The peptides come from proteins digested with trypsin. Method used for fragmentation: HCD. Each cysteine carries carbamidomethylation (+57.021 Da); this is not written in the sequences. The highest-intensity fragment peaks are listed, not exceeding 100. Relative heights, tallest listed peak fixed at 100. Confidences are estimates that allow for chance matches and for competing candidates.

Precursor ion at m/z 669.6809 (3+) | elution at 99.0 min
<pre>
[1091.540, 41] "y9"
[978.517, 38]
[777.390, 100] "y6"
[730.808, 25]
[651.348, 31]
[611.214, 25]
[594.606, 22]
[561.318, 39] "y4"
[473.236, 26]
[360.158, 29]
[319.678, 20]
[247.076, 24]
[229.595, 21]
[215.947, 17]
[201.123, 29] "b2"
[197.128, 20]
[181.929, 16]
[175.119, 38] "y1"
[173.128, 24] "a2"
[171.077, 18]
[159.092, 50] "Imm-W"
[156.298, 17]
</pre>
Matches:
1. LSSLESLWNSLSECLLR	0.90
Modifications: only the fixed ones
Formula: C87H143N23O29S
Backbone bonds with an ion: 5 of 16
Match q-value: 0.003
Order not fixed by the main ion series: L1-S2, S3-W8, N9-L11, S12-E13, C14-L16